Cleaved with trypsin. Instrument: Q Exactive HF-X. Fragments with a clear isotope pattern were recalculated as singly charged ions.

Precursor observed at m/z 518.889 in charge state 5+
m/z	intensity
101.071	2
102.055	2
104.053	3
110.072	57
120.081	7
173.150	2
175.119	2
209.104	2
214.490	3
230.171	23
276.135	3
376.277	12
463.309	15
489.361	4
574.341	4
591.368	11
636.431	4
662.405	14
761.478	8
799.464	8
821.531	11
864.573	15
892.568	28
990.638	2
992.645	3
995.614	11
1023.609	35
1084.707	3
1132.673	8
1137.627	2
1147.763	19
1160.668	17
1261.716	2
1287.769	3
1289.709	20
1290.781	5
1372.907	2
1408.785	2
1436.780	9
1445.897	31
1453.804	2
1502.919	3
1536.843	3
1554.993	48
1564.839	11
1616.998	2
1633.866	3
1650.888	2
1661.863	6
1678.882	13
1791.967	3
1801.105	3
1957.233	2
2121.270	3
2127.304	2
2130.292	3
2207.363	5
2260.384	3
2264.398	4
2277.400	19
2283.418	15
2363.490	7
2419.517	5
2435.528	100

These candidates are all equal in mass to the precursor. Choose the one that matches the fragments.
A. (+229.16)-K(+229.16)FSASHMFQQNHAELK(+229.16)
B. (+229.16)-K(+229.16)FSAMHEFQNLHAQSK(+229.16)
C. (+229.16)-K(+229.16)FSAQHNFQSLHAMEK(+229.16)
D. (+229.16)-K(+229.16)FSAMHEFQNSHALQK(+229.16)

(+229.16)-K(+229.16)FSAMHEFQNLHAQSK(+229.16), labeled B. Tally of matched b and y ions: 5 for A, 14 for B, 4 for C and 9 for D.

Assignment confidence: 0.99
Marked peaks: imm. H at 110.072; b5 at 1023.609; b4 at 892.568; cleaved tag at 230.171; b7 at 1289.709; b6 at 1160.668; a4 at 864.573; y2 at 463.309; y4 at 662.405; b10 at 1678.882; y1 at 376.277; b3 at 821.531; a5 at 995.614; b9 at 1564.839; y3 at 591.368; b8 at 1436.780; y5 at 799.464; a6 at 1132.673; imm. F at 120.081; b10-NH3 at 1661.863; y3-NH3 at 574.341; int FQ at 276.135; imm. M at 104.053; a9 at 1536.843; b11 at 1791.967; a8 at 1408.785; imm. E at 102.055; int HA at 209.104; imm. Q at 101.071; a7 at 1261.716; a10 at 1650.888; y8-NH3 at 1137.627